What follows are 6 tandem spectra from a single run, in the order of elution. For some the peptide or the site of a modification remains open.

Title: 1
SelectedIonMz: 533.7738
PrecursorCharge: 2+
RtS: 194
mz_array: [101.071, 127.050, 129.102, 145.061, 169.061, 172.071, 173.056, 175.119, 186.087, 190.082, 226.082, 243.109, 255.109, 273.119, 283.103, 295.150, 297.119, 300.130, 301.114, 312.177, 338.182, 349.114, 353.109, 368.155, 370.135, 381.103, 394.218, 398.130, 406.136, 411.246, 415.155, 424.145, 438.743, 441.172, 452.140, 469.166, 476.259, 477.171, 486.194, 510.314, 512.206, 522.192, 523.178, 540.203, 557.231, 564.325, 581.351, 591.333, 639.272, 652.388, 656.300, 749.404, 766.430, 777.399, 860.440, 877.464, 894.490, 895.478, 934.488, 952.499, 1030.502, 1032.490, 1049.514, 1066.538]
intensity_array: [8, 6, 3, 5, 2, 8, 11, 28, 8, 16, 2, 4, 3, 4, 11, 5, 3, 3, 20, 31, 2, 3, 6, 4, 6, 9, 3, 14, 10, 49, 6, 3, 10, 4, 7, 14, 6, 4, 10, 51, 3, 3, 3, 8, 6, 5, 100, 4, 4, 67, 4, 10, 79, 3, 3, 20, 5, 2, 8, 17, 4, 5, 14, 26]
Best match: no confident match
Neutral mass: 1065.533 Da

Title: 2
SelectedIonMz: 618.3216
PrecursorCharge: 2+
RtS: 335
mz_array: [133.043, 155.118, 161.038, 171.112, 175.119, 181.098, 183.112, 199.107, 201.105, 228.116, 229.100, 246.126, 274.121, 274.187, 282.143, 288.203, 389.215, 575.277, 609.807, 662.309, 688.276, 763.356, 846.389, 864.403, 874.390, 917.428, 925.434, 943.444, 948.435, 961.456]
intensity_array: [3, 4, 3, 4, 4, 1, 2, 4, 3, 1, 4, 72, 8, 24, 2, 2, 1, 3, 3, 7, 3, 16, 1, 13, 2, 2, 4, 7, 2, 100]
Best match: RKSTTPC(+57.02)MVR
Confidence: 90%
Monoisotopic mass: 1234.6274 Da
Cleavages seen: 5 of 9
Neutral mass: 1234.629 Da
What each peak is: 133.043 [C(cam) immonium], 175.119 [y1], 274.187 [y2], 609.807 [parent-NH3++], 662.309 [y5], 763.356 [y6], 846.389 [y7-H2O], 864.403 [y7]

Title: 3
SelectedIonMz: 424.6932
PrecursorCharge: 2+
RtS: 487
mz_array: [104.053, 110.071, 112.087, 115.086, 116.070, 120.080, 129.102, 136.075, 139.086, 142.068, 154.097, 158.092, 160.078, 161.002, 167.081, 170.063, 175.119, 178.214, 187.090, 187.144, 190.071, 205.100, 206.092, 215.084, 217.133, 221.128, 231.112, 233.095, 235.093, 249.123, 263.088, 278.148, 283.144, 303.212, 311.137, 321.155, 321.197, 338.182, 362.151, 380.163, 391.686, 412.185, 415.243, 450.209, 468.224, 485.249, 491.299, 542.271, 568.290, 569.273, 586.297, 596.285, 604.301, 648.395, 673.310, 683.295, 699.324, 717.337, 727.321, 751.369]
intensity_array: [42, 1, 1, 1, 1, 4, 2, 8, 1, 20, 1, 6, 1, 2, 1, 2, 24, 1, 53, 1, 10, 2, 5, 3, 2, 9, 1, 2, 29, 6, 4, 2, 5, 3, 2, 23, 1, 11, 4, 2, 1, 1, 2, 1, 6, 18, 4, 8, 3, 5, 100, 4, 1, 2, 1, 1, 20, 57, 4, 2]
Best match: none found
Neutral mass: 847.372 Da

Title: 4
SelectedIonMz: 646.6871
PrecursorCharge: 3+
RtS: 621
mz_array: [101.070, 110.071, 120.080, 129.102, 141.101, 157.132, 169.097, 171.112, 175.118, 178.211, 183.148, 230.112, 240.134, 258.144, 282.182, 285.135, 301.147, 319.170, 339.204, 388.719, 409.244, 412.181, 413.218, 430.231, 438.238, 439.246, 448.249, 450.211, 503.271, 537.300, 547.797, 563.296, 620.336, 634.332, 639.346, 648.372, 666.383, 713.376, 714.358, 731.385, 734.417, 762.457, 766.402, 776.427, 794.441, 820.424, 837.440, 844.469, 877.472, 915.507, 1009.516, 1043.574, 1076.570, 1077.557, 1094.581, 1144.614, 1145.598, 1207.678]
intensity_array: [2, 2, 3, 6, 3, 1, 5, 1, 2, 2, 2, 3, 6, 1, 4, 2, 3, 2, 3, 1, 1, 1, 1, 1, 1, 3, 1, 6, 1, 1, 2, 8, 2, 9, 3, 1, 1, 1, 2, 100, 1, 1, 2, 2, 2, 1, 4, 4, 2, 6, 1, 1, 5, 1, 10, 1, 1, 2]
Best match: no reliable match
Neutral mass: 1937.039 Da

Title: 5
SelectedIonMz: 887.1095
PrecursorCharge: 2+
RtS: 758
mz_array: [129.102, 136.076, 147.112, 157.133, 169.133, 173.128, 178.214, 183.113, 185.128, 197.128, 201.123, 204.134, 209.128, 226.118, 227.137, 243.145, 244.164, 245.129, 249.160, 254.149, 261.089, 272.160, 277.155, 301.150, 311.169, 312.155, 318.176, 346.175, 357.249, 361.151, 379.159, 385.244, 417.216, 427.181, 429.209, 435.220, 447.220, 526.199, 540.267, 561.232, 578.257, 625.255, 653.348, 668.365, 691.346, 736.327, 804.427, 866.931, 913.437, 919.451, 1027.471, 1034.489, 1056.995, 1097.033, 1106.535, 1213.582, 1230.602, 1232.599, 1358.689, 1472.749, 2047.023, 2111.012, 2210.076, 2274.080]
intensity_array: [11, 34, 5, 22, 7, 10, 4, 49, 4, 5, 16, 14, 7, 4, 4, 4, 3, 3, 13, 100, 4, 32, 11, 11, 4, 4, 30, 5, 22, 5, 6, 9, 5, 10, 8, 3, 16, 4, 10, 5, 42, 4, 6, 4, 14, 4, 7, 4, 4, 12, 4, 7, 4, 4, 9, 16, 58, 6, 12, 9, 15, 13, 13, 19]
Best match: unidentified
Neutral mass: 1772.204 Da

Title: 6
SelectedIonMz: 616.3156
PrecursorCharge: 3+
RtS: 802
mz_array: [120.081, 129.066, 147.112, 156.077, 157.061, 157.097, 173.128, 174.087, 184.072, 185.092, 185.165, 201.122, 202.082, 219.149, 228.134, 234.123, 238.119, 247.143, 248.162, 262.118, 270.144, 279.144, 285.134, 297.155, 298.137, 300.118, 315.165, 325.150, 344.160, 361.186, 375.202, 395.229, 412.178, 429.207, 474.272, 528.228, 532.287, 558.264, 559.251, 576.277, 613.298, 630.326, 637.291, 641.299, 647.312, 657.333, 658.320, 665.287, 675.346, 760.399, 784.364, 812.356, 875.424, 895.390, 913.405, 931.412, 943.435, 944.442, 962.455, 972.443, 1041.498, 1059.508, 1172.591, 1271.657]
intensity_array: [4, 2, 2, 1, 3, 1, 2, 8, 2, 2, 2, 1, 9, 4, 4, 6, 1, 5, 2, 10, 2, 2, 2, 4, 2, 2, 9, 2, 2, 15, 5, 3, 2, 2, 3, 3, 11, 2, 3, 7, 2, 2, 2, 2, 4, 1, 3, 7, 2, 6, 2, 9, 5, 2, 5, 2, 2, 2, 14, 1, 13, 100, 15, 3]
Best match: not identified
Neutral mass: 1845.925 Da

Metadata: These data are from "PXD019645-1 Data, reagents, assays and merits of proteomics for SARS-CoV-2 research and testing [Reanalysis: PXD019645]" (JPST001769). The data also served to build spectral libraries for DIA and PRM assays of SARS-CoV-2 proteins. The digesting enzyme was trypsin. The instrument was Orbitrap Fusion Lumos.